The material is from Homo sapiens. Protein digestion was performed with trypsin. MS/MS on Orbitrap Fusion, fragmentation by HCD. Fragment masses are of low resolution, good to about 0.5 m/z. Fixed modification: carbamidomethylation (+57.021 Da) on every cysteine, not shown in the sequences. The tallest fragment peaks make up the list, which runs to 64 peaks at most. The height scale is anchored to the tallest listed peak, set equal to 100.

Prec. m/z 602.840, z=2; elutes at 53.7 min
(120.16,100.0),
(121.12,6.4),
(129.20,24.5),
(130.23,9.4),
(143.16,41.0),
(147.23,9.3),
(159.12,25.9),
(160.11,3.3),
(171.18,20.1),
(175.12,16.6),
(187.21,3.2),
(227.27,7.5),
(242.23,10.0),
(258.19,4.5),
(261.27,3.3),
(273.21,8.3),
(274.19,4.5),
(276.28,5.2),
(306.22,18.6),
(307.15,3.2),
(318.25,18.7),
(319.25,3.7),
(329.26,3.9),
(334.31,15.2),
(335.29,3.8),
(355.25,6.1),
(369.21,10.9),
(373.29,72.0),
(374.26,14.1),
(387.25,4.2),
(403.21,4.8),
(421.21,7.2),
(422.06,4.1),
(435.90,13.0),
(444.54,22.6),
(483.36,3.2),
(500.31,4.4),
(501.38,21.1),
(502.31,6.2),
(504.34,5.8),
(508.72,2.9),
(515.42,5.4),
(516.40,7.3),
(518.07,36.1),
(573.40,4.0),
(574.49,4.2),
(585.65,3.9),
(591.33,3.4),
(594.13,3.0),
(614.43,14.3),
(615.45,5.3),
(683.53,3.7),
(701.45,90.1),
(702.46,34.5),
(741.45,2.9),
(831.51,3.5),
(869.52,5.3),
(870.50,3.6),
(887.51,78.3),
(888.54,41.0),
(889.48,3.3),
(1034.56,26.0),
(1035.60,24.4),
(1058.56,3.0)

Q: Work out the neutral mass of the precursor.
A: The expression (m/z − 1.00728) × 2 evaluates to 1203.665 Da.

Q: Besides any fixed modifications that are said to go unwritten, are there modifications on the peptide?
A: None to report.

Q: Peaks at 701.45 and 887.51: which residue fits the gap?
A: The peaks are 186.06 apart, matching tryptophan (W) with residue mass 186.08.

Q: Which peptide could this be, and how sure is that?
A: GLFWSLKPEK
Confidence: 0.99

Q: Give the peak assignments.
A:
  120.16 imm(F)
  129.20 y1-18
  143.16 a2
  147.23 y1
  159.12 imm(W)
  171.18 b2
  258.19 y2-18
  276.28 y2
  318.25 b3
  355.25 y3-18
  373.29 y3
  374.26 y3 iso1
  444.54 y7^2+
  483.36 y4-18
  501.38 y4
  502.31 y4 iso1
  504.34 b4
  518.07 y8^2+
  573.40 b5-18
  574.49 y9^2+
  591.33 b5
  614.43 y5
  615.45 y5 iso1
  683.53 y6-18
  701.45 y6
  702.46 y6 iso1
  869.52 y7-18
  887.51 y7
  888.54 y7 iso1
  1034.56 y8
  1058.56 b9

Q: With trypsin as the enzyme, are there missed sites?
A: Missed sites: 0.

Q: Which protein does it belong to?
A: Bile acid-CoA:amino acid N-acyltransferase (BAAT, Q14032), residues 77 to 86.

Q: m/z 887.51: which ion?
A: Ion y7 is the peak at m/z 887.51: the last 7 residues (WSLKPEK), charge 1+.

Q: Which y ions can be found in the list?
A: y1, y2, y3, y4, y5, y6, y7, y8 and y9.